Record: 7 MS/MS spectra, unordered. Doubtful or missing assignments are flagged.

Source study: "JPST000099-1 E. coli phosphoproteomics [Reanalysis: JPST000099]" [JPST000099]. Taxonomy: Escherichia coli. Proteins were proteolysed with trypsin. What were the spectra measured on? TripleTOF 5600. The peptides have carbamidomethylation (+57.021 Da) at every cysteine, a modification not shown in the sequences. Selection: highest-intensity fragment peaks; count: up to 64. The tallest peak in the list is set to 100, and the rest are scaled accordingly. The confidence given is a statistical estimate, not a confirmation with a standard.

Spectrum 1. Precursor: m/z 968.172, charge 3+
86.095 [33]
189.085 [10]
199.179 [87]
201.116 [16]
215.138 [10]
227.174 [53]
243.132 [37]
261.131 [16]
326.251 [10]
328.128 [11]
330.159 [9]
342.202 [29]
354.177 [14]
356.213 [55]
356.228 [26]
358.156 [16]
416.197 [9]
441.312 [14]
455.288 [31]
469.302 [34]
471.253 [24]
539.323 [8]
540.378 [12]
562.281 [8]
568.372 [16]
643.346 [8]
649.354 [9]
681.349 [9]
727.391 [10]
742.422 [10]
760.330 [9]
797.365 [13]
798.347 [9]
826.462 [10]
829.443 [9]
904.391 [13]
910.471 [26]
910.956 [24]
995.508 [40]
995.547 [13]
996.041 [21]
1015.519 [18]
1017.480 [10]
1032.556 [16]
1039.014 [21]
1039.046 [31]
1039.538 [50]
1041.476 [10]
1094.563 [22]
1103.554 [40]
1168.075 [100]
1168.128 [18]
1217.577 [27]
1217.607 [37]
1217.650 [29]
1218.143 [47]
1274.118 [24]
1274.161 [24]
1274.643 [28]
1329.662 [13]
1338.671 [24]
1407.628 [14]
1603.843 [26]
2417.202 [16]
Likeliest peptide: LIELVEESGISELEISEGEESVRISR
Certainty: 90%
Competing matches: -
Molecular formula: C123H208N32O48
Calculated mass: 2901.4819 Da
Order taken from the database: G9-I10, S11-E12, L13-E14, I15-E17, G18-R26
Peak labels: 86.095 = immonium L/I | 199.179 = a2 | 227.174 = b2 | 342.202 = ELV internal | 356.213 = b3 | 441.312 = a4 | 455.288 = IELV internal | 469.302 = b4 | 540.378 = a5 | 568.372 = b5 | 681.349 = y12^2 | 826.462 = b7 | 829.443 = y7-NH3 | 910.471 = y16^2 | 995.508 = y18^2 | 1015.519 = y9-NH3 | 1032.556 = y9 | 1039.014 = y19^2 | 1094.563 = y20-H2O^2 | 1103.554 = y20^2 | 1168.075 = y21^2 | 1217.607 = y22^2 | 1274.161 = y23^2 | 1329.662 = y24-H2O^2 | 1338.671 = y24^2 | 1603.843 = y14 | 2417.202 = y22-NH3

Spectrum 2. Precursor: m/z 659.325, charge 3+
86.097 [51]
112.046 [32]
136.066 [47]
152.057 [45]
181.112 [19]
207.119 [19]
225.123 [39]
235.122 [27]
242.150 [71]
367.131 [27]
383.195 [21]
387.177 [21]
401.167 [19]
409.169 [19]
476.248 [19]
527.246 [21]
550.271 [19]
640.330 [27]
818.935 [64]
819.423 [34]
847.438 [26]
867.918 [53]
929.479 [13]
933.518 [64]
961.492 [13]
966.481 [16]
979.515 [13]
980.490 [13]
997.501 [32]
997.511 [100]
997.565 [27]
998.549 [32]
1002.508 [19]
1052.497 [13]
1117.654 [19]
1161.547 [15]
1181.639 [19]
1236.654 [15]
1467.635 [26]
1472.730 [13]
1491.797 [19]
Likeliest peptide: IQSGELS[Phospho]AIPHQLIM[Oxidation]DK
Certainty: 70%
Competing matches: IQS[Phospho]GELSAIPHQLIM[Oxidation]DK (20%)
Peak labels, taking the likeliest candidate: 86.097 = immonium L/I | 225.123 = b2-NH3 | 242.150 = b2 | 409.169 = y3 | 818.935 = y15-H3PO4^2 | 867.918 = y15^2 | 933.518 = y8-CH4SO | 979.515 = y8-H2O | 980.490 = y8-NH3 | 997.511 = y8 | 1181.639 = y10

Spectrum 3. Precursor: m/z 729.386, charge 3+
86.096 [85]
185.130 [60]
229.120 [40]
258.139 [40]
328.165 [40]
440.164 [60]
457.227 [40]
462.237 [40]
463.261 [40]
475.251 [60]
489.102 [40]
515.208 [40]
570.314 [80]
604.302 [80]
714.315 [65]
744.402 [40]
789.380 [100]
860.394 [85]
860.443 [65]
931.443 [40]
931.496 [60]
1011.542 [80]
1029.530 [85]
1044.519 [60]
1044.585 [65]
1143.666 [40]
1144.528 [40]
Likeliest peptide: VILSQQMASAIIAAGQEEAQK
Certainty: 90%
Competing matches: -
Molecular formula: C93H160N26O32S
Calculated mass: 2185.1413 Da
Order taken from the database: V1-A10, G15-Q16, E18-K21
Peak labels: 86.096 = immonium L/I | 229.120 = y4-H2O^2 | 258.139 = y2-NH3 | 457.227 = y9-H2O^2 | 475.251 = y4 | 570.314 = y11-H2O^2 | 604.302 = y5 | 789.380 = y7 | 860.394 = y8 | 931.443 = y9 | 1011.542 = b10-H2O | 1029.530 = b10 | 1044.519 = y10

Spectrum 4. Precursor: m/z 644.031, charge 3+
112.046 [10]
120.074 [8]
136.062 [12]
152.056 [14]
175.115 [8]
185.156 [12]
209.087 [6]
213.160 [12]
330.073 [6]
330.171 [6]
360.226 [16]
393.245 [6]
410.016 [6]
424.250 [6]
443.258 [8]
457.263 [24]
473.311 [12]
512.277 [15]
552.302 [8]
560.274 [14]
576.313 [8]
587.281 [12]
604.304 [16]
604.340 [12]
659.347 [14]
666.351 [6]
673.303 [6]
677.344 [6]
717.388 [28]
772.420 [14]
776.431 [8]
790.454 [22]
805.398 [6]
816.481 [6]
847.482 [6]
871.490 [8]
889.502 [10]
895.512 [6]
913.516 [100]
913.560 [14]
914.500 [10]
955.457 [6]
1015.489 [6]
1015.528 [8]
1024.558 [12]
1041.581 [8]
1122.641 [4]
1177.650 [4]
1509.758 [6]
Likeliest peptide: LVFITDTVQPVINQGGTK
Certainty: 90%
Competing matches: -
Molecular formula: C87H144N22O27
Calculated mass: 1929.0571 Da
Order taken from the database: L1-V2, T5-V8, P10-V11, N13-K18
Peak labels: 213.160 = b2 | 360.226 = b3 | 457.263 = y9^2 | 473.311 = b4 | 512.277 = y10-H2O^2 | 587.281 = y6-NH3 | 604.304 = y6 | 717.388 = y7 | 772.420 = b7-H2O | 871.490 = b8-H2O | 889.502 = b8 | 913.516 = y9

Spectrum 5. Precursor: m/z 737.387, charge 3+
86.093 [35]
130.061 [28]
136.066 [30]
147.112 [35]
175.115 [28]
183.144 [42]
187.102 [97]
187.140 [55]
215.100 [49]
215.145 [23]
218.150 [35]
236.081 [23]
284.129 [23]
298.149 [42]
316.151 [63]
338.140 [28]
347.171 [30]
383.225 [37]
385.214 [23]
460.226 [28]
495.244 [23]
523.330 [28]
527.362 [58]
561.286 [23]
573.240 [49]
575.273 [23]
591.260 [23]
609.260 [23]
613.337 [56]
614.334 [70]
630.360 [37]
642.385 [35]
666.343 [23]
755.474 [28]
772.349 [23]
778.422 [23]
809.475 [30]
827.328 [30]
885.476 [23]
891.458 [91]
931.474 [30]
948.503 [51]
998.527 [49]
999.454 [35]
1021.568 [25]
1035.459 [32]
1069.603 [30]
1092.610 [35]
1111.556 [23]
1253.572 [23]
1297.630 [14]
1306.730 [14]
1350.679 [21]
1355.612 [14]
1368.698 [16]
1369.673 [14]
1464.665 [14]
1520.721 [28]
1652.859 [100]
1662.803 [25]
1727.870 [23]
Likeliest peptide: DVTIEEFNAVAHELDPIVAK
Certainty: 99%
Competing matches: -
Molecular formula: C99H156N24O33
Calculated mass: 2209.1267 Da
Order taken from the database: D1-V2, E6-V10, H12-E13, P16-V18
Peak labels: 147.112 = y1 | 215.100 = b2 | 218.150 = y2 | 316.151 = b3 | 527.362 = y5 | 642.385 = y6 | 755.474 = y7 | 891.458 = y16^2 | 998.527 = y18^2 | 1021.568 = y9 | 1092.610 = y10 | 1652.859 = y15

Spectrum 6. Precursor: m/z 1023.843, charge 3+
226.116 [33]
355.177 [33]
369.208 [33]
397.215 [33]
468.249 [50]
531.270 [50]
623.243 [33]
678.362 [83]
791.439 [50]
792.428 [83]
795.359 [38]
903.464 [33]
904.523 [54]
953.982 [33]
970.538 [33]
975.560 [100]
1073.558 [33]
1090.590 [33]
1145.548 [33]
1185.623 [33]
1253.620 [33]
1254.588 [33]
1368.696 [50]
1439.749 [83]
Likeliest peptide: AGGKTQT[Phospho]APVATPQELADYDAIIFGTPTR
Certainty: 40%
Competing matches: AGGKT[Phospho]QTAPVATPQELADYDAIIFGTPTR (35%); AGGKTQTAPVAT[Phospho]PQELADYDAIIFGTPTR (10%)
Peak labels, taking the likeliest candidate: 397.215 = b5-H2O | 468.249 = PQEL internal | 678.362 = y6 | 791.439 = y7 | 904.523 = y8 | 953.982 = y17^2 | 975.560 = y9 | 1073.558 = y10-NH3 | 1090.590 = y10 | 1145.548 = b12-H2O | 1368.696 = y12

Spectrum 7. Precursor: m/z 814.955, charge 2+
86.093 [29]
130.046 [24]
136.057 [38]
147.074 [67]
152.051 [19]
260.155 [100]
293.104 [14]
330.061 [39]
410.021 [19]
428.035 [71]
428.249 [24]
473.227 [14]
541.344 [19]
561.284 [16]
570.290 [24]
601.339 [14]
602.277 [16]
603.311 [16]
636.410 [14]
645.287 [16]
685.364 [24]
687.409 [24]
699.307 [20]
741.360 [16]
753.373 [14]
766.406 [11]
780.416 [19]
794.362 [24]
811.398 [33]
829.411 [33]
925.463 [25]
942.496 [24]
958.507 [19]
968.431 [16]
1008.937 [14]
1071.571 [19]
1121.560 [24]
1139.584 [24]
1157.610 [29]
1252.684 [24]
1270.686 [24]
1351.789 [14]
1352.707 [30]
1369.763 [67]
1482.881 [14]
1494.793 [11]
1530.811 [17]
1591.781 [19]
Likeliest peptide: AQTTAENIINTLVIQ
Certainty: 99%
Competing matches: -
Molecular formula: C70H121N19O25
Calculated mass: 1627.8781 Da
Order taken from the database: A1-A5, N7-I8, N10-L12
Peak labels: 147.074 = y1 | 260.155 = y2 | 428.249 = NTLV internal | 473.227 = b5 | 602.277 = b6 | 687.409 = y6 | 699.307 = b7-NH3 | 811.398 = b8-H2O | 829.411 = b8 | 925.463 = b9-NH3 | 942.496 = b9 | 1139.584 = b11-H2O | 1270.686 = b12 | 1352.707 = b13-NH3